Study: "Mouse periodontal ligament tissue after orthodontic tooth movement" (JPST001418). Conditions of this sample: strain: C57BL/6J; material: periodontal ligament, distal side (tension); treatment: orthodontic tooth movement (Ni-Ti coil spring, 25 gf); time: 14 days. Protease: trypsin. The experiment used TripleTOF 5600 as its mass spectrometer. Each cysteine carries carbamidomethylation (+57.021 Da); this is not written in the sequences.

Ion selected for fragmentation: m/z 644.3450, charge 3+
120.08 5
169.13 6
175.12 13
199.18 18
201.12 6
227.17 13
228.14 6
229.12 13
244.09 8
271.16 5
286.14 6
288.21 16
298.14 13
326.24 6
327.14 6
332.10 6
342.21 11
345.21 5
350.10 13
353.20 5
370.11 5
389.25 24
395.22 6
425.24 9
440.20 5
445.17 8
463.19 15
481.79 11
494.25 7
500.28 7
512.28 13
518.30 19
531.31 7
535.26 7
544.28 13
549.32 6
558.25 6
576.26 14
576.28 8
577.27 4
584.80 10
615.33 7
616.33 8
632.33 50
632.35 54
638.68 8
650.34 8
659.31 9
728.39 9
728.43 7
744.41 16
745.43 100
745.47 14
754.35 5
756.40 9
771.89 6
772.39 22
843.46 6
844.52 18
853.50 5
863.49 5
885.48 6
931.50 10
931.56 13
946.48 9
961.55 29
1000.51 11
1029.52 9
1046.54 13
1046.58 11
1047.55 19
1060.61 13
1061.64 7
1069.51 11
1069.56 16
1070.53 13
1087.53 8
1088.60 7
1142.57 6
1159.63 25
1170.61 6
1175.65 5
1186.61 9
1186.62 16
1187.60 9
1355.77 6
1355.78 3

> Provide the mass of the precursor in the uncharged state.
1930.013 Da, calculated as (m/z − 1.00728) × 3.

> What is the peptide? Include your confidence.
ILDSM(ox)PVLDSVLNETLR
Estimated confidence: 99%

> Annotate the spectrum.
m/z 745.43: y6
m/z 632.33: y5
m/z 1159.63: y10
m/z 389.25: y3
m/z 772.39: b7
m/z 518.30: y4
m/z 199.18: a2
m/z 288.21: y2
m/z 175.12: y1
m/z 350.10: internal DSM(ox)
m/z 512.28: b5-CH4SO
m/z 1046.54: y9
m/z 1069.51: b10-H2O
m/z 1000.51: b9
m/z 342.21: b3
m/z 728.39: y6-NH3
m/z 1029.52: y9-NH3
m/z 1186.61: b11
m/z 576.28: b5
m/z 638.68: precursor-NH3+++
m/z 1087.53: b10
m/z 500.28: y4-H2O
m/z 558.25: b5-H2O
m/z 885.48: b8
m/z 1355.77: y12

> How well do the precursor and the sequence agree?
The m/z calculates to 644.3433, so the error is +2.6 ppm.

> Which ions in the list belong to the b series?
b3, b5, b7, b8, b9, b10 and b11.